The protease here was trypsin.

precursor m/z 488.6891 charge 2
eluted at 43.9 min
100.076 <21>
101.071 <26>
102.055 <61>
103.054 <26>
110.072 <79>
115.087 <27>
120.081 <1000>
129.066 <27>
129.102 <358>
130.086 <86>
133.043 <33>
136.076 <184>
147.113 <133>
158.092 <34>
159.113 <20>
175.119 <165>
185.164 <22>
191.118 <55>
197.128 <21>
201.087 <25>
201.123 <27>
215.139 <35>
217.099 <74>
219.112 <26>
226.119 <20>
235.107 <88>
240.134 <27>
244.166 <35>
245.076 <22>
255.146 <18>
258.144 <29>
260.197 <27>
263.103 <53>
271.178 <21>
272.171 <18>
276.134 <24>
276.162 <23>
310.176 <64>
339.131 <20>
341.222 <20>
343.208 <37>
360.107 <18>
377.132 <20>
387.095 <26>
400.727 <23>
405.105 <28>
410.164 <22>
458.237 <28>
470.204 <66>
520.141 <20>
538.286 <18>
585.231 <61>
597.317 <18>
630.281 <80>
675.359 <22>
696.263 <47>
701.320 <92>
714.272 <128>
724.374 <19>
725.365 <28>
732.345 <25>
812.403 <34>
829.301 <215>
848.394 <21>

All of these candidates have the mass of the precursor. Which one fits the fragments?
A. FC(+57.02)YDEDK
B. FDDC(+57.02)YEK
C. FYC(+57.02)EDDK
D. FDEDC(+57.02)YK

Candidate D.

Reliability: firm
Annotated peaks: 147.113 [y1 +K], 310.176 [y2 +Y], 470.204 [y3 +C(+57.02)], 585.231 [y4 +D], 714.272 [y5 +E], 829.301 [y6 +D], 263.103 [b2 +FD], 129.102 [y1-H2O], 130.086 [y1-NH3], 696.263 [y5-H2O], 235.107 [a2], 245.076 [int DE], 387.095 [int EDC(+57.02)-H2O], 405.105 [int EDC(+57.02)], 102.055 [immonium E], 120.081 [immonium F], 133.043 [immonium C(cam)], 136.076 [immonium Y]